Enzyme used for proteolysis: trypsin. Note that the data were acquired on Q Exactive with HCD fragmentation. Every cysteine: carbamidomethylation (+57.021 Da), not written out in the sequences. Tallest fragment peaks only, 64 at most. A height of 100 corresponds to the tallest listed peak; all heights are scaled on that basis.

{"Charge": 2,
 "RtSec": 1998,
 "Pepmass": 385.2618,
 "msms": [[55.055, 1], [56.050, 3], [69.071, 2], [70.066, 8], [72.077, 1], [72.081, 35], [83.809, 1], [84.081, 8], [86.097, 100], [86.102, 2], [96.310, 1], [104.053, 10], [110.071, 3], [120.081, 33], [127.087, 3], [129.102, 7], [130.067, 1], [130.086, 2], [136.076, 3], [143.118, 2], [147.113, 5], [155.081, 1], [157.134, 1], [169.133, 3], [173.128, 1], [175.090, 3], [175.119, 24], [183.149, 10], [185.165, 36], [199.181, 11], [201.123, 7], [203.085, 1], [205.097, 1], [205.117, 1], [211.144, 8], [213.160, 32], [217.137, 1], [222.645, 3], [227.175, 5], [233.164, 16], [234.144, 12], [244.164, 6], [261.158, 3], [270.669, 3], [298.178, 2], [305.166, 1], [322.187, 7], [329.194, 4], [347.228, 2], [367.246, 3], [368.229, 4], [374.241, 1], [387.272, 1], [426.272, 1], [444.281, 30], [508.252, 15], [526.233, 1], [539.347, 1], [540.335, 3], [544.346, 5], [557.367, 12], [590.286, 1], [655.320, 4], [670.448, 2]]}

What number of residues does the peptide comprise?
It contains 7 residues.

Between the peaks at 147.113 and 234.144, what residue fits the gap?
The spacing of 87.031 matches serine (S), whose residue mass is 87.032.

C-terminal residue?
K, that is, lysine.

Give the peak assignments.
P immonium = 70.066 | V immonium = 72.081 | K-NH3 immonium = 84.081 | L/I immonium = 86.097 | y1-H2O = 129.102 | y1-NH3 = 130.086 | y1 = 147.113 | int(LS-CO) = 173.128 | int(IP-CO) = 183.149 | a2 = 185.165 | int(LI-CO) = 199.181 | int(LS) = 201.123 | int(IP) = 211.144 | b2 = 213.160 | y4++ = 222.645 | int(LI) = 227.175 | y2 = 234.144 | int(PLS) = 298.178 | y3 = 347.228 | y4-H2O = 426.272 | y4 = 444.281 | y5-NH3 = 540.335 | y5 = 557.367 | y6 = 670.448

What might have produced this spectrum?
VLIPLSK (prob. 99%)

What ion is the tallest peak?
m/z 86.097 = L/I immonium; the immonium ion of leucine or isoleucine.